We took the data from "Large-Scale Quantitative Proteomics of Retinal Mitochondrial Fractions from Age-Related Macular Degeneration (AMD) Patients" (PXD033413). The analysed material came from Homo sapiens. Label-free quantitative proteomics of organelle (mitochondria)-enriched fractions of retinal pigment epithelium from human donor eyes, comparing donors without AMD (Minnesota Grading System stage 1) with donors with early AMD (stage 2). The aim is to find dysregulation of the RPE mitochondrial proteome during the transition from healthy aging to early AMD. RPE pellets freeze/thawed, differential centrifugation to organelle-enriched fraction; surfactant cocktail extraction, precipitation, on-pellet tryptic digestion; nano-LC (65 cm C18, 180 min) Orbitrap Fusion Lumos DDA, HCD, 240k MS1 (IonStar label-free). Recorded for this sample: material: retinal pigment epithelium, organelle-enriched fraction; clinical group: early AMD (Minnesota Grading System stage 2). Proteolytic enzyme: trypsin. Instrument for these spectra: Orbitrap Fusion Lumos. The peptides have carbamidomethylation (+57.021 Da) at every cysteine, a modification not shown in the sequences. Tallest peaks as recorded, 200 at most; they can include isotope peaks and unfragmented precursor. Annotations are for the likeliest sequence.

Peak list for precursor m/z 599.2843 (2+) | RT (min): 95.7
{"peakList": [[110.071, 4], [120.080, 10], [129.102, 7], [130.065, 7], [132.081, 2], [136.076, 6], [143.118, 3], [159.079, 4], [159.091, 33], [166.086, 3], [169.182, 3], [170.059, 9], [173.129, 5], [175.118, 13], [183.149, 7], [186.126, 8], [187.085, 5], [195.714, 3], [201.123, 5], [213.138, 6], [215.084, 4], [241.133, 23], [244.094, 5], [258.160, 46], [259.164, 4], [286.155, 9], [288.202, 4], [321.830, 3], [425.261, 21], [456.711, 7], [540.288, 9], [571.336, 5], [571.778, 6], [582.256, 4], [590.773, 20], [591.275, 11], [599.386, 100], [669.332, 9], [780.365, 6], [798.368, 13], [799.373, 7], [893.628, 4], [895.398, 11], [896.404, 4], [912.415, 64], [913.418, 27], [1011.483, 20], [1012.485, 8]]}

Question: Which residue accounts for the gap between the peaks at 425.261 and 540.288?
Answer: The two peaks differ by 115.027; this matches aspartate (D), residue mass 115.027.

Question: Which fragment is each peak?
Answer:
mz,ion
175.118,y1
288.202,y2
425.261,y3
540.288,y4
669.332,y5
798.368,y6
912.415,y7
456.711,y7(2+)
1011.483,y8
286.155,b2
780.365,y6-18
258.160,a2
590.773,p-17(2+)
244.094,internal-NE
110.071,imm H
159.091,imm W
259.164,a2 iso1
591.275,p-17(2+) iso1
799.373,y6 iso1
913.418,y7 iso1
1012.485,y8 iso1

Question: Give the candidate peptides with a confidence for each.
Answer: WVNEEDHLR
ID confidence: 0.99

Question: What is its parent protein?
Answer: Creatine kinase B-type (CKB, P12277), residues 228 to 236 (other genes whose proteins hold it: 1).

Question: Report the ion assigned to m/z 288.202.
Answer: The identity of the m/z 288.202 peak is y2: the last 2 residues (LR), charge 1+.

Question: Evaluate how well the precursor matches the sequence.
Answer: The m/z should be 599.2860 in theory, so the error is -2.8 ppm.

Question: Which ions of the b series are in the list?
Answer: b2.